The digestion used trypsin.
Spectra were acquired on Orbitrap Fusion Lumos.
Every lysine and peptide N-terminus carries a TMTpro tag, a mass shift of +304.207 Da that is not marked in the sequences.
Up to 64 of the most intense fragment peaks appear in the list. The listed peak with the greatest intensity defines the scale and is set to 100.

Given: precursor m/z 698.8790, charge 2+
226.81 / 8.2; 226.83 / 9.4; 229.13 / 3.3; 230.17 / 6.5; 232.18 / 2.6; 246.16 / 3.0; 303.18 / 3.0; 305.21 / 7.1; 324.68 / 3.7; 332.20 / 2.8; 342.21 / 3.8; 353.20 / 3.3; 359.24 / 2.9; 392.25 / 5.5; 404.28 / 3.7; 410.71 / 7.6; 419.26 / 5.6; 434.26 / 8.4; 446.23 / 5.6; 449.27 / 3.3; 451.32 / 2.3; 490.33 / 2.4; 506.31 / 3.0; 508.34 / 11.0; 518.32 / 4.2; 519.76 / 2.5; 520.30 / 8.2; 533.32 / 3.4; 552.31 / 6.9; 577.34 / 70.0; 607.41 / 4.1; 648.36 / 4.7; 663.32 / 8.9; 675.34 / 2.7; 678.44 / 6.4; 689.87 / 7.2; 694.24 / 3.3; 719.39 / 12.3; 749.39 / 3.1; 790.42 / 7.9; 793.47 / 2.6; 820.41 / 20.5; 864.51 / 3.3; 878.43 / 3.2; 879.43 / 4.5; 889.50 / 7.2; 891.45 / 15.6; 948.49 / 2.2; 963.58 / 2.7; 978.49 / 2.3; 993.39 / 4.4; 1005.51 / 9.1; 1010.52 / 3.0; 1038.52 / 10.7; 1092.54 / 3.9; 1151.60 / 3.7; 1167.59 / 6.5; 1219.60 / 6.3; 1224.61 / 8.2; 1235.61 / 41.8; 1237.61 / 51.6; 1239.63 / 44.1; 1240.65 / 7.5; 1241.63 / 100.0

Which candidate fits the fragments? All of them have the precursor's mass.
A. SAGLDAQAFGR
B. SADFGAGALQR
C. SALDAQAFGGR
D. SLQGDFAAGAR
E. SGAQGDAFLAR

Answer E: SGAQGDAFLAR. Per candidate, the matched b and y ions number 3 for A, 3 for B, 2 for C, 5 for D and 15 for E.

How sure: 99%
Matched peaks: 246.16 y2 | 359.24 y3 | 506.31 y4 | 577.34 y5 | 749.39 y7 | 948.49 y9 | 1005.51 y10 | 392.25 b1 | 449.27 b2 | 520.30 b3 | 648.36 b4 | 820.41 b6 | 891.45 b7 | 1038.52 b8 | 1151.60 b9 | 229.13 y2-NH3 | 342.21 y3-NH3 | 675.34 y6-NH3 | 1010.52 a8 | 689.87 precursor-H2O++ | 332.20 int(AFL) | 305.21 whole tag